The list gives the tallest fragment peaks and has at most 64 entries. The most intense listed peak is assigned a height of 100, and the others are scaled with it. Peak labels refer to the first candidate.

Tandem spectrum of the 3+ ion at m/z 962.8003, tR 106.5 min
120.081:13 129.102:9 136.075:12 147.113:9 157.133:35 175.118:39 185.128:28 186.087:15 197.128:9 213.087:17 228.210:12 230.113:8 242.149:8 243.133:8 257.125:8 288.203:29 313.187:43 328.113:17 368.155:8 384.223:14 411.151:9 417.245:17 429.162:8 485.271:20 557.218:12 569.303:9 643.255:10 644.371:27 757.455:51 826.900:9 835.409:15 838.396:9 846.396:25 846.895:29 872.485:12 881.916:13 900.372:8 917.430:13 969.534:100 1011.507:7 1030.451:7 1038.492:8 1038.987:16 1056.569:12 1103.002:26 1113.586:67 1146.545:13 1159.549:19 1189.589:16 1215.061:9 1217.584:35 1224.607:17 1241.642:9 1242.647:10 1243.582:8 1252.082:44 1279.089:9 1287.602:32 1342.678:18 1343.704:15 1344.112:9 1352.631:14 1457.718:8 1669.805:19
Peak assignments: nothing assigned
Best hit: unidentified
Precursor neutral mass: 2885.379 Da

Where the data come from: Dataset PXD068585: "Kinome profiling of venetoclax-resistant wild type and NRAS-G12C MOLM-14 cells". The analysed material came from Homo sapiens. Proteolysis: trypsin. Instrument: Q Exactive HF; fragmentation: HCD.